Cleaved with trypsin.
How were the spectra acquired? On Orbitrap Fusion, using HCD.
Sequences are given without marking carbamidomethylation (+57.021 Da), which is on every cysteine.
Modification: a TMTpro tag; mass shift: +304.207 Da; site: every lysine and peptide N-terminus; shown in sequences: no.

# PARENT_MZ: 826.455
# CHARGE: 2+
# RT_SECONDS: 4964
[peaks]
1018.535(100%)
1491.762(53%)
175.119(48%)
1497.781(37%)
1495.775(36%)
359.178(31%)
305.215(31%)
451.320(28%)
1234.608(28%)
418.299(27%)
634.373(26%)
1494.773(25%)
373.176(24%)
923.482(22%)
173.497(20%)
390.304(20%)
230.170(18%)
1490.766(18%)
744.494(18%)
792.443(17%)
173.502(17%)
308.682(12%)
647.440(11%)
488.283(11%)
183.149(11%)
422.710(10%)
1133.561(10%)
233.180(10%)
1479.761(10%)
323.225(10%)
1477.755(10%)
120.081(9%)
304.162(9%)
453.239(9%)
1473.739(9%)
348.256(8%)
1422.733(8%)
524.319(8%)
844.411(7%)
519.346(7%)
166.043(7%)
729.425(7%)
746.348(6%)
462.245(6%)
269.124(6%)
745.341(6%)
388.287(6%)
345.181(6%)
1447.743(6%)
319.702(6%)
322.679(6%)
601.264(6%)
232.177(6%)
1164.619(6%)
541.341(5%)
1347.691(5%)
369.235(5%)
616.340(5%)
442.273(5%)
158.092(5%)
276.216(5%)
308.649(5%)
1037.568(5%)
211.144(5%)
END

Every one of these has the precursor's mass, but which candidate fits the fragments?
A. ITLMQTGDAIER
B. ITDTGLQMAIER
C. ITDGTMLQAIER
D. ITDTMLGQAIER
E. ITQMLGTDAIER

C (ITDGTMLQAIER).

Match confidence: high
Assignments:
m/z 175.12: y1
m/z 304.16: y2
m/z 488.28: y4
m/z 616.34: y5
m/z 729.43: y6
m/z 1018.54: y9
m/z 1133.56: y10
m/z 1234.61: y11
m/z 418.30: b1
m/z 519.35: b2
m/z 634.37: b3
m/z 792.44: b5
m/z 923.48: b6
m/z 1164.62: b8
m/z 158.09: y1-NH3
m/z 390.30: a1
m/z 305.22: whole tag